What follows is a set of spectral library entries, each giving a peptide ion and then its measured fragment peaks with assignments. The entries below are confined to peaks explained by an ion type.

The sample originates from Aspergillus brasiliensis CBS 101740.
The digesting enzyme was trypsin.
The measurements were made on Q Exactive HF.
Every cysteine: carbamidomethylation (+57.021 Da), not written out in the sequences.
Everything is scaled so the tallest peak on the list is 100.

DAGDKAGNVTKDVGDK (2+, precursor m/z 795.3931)
129.067 16 int. AG
129.102 100 y1-H2O
130.087 30 y1-NH3
147.113 26 y1
187.071 29 b2
262.140 18 y2
319.160 62 y3
359.119 29 b4
418.229 93 y4
533.253 37 y5
540.236 16 b6-H2O
558.249 28 b6
616.334 40 y12 2+
661.347 22 y6
673.842 24 y13 2+
702.359 19 y14 2+
722.348 19 b15 2+
737.872 50 y15 2+
786.381 46 precursor-H2O 2+
786.875 60 precursor-NH3 2+
1032.518 66 y10
1103.570 79 y11
1172.553 28 b12
1271.610 25 b13
Reliability: 99%

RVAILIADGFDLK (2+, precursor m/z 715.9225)
120.081 31 imm. F
129.102 41 y1-H2O
130.086 20 y1-NH3
147.113 47 y1
260.197 44 y2
553.382 16 b5
579.309 17 y5
666.456 15 b6
737.504 11 b7
852.532 37 b8
909.540 9 b9
1171.641 100 b11
1284.732 11 b12
Reliability: 99%

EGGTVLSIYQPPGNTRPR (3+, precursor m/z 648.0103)
136.075 35 imm. Y
169.060 12 b2-H2O
173.127 9 int. TV-CO
175.118 15 y1
201.121 12 int. TV
272.172 14 y2
292.129 11 int. YQ
327.129 39 b4-H2O
380.193 20 int. QPPG
426.197 22 b5-H2O
447.746 44 y8 2+
503.257 12 y9-NH3 2+
593.310 27 y10 2+
649.847 23 y11 2+
693.365 100 y12 2+
749.911 98 y13 2+
797.430 11 y7
799.438 15 y14 2+
877.458 21 y8-NH3
894.491 39 y8
Reliability: 99%